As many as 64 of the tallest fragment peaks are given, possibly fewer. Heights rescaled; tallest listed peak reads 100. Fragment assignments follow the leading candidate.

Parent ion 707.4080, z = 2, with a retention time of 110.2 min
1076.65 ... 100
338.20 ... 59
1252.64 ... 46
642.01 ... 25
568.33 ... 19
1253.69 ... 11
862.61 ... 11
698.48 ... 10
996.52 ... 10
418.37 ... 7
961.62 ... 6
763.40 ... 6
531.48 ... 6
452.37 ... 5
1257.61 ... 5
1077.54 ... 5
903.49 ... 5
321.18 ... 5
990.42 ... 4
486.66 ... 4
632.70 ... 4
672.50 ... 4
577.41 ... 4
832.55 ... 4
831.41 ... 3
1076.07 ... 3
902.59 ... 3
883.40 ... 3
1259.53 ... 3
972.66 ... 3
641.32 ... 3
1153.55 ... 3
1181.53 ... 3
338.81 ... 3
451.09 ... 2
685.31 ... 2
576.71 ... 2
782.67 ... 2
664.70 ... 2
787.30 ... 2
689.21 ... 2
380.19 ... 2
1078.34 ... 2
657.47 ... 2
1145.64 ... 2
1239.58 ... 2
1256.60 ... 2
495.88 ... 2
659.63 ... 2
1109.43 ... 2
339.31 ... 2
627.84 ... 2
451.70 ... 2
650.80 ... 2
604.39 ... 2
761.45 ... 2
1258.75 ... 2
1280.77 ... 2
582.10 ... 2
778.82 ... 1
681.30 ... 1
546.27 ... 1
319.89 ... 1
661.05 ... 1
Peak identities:
- 338.20: y2 +YR
- 883.40: y7
- 996.52: y8 +L
- 418.37: b1 +[TMTpro]-L
- 531.48: b2 +L
- 763.40: b4 +TM
- 862.61: b5 +V
- 961.62: b6 +V
- 1076.65: b7 +D
- 321.18: y2-NH3
- 698.48: p-H2O 2+
- 1077.54: b7 13C
Possible identities: {"[TMTpro]-LLTMVVDYR": "99%"}
Mods: a TMTpro tag on the N-terminus
Theoretical neutral mass: 1412.8022 Da
Observed mass: 1412.801 Da
Termini: one end was not made by the enzyme

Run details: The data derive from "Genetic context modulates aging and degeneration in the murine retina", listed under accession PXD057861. The sample was sourced from Mus musculus. Experimental condition: material: retina; mixed conditions: nine mouse strains at 4, 12 and 18 months, both sexes, plus pooled carrier channel. The protease used was trypsin. MS2 spectra: CID, acquired on Orbitrap Eclipse. Fragments were measured at unit resolution, so match them within 0.5 m/z.